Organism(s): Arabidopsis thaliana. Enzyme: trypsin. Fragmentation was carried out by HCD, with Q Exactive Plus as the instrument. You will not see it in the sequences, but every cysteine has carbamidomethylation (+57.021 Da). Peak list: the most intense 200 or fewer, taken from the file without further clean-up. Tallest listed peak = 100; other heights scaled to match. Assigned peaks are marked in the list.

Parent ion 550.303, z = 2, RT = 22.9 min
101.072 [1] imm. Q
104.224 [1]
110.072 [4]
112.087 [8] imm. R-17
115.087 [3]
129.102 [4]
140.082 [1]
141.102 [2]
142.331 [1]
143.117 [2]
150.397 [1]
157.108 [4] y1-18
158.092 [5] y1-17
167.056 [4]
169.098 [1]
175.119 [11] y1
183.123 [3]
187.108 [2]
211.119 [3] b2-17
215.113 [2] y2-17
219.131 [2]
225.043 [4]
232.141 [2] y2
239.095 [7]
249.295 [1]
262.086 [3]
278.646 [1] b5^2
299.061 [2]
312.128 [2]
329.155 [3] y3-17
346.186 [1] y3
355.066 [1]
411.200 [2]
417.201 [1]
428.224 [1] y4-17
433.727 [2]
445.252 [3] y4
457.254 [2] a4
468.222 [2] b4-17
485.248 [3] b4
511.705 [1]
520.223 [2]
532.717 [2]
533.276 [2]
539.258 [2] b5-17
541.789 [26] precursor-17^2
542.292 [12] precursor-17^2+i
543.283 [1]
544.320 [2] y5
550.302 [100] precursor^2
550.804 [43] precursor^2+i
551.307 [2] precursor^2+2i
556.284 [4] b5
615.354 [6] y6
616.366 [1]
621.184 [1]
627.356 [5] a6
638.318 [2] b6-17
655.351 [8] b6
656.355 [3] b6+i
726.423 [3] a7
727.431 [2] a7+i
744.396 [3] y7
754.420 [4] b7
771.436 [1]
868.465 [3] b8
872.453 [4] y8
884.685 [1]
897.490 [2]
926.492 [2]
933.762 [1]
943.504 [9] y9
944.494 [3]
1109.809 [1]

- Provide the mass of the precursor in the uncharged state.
  First m/z − 1.00728, then × 2: 1098.591 Da.

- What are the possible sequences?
  RAQEAVVNGR
How sure: secure
Other contenders: -

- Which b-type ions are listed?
  b4, b5, b6, b7 and b8.

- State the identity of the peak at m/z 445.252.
  It is y4 at m/z 445.252: the last 4 residues (VNGR), charge 1+.

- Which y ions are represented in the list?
  y1, y2, y3, y4, y5, y6, y7, y8 and y9.

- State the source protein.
  ATP synthase gamma chain 1, chloroplastic (ATPC1, Q01908), residues 83 to 92; number of other genes with the same peptide: 1.